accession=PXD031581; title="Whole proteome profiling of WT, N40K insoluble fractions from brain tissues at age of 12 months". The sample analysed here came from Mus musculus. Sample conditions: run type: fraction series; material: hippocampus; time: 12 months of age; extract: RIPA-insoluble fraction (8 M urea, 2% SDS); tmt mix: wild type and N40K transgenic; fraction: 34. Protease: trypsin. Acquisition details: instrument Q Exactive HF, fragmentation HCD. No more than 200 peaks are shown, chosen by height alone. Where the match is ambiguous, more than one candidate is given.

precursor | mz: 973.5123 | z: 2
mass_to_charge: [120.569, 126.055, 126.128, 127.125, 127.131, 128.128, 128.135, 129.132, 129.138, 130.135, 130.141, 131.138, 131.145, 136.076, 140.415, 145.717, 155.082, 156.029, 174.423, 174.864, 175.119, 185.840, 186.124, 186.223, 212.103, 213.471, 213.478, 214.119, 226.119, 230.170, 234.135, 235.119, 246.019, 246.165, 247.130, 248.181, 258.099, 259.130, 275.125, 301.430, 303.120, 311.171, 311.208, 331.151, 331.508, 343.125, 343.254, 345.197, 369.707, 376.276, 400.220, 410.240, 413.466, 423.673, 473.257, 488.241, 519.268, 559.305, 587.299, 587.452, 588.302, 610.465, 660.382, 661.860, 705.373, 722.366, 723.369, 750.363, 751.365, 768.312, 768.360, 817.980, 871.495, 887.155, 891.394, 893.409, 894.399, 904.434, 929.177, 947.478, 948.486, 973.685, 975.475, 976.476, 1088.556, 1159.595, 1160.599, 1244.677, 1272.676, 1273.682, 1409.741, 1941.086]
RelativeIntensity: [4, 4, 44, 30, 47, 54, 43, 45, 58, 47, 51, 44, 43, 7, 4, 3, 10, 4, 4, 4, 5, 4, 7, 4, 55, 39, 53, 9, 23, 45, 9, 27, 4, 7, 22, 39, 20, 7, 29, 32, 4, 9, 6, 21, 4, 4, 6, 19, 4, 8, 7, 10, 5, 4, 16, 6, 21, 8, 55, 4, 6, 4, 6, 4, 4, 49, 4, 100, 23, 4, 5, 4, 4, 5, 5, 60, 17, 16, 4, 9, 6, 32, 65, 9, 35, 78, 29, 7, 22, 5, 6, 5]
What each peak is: 126.13 reporter ion; 127.13 reporter ion; 127.13 reporter ion; 128.13 reporter ion; 128.14 reporter ion; 129.13 reporter ion; 129.14 reporter ion; 130.14 reporter ion; 130.14 reporter ion; 131.14 reporter ion; 131.15 reporter ion; 136.08 imm. Y; 226.12 int PGA; 230.17 tag ion; 311.17 int PNV; 345.20 b1+; 400.22 y4+; 410.24 int PGAIA; 473.26 b2+; 559.31 a3+; 587.30 b3+; 588.30 b3+ 13C; 705.37 b11++; 722.37 a4+; 723.37 a4+ 13C; 750.36 b4+; 751.37 b4+ 13C; 904.43 b6+; 947.48 a7+; 948.49 a7+ 13C; 975.48 b7+; 976.48 b7+ 13C; 1088.56 b8+; 1159.60 b9+; 1160.60 b9+ 13C; 1244.68 a10+; 1272.68 b10+; 1273.68 b10+ 13C; 1409.74 b11+
Proposed peptide: (+229.16)-DQNYPGAIAIHHPNVA
Conf.: secure
Mods: a TMT 6/10/11-plex tag on the N-terminus | Molecular formula: C84[13C]4H133N24[15N]O25 | Error: +4.7 ppm | Intensity explained: 64% | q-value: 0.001 | Taxon: Achromobacter lyticus | Measured neutral mass: 1945.010 Da | Residues whose order the peaks leave open: P5-G6, P13-A16